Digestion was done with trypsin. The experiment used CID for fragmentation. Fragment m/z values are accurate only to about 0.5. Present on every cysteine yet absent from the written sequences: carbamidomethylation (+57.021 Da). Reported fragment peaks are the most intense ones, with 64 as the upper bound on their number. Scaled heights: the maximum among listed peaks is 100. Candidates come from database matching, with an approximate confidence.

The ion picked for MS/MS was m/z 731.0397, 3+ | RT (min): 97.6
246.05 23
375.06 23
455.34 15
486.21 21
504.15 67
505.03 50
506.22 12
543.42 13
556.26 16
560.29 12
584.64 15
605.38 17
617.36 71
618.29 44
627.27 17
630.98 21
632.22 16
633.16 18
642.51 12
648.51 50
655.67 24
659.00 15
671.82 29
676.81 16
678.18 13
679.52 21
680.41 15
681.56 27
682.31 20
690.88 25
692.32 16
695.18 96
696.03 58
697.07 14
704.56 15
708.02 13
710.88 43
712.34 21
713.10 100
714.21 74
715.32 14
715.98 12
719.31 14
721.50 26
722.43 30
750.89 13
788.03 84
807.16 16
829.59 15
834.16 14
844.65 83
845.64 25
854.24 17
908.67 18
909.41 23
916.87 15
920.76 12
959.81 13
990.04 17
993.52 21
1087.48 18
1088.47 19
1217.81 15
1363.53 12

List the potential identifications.
* LTNNIECEIFQVLLEEAR (confidence 99%)

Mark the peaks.
246.05: y2, 375.06: y3, 486.21: y4-H2O, 504.15: y4, 556.26: b5, 617.36: y5, 712.34: y6-H2O, 722.43: b12-H2O²⁺, 788.03: b13²⁺, 829.59: y7, 844.65: b14²⁺, 909.41: b15²⁺, 1087.48: b9

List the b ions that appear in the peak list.
b5, b9, b13, b14 and b15.

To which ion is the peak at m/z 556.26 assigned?
Peak m/z 556.26 -> b5: the first 5 residues (LTNNI), charge 1+.

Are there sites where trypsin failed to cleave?
There are none.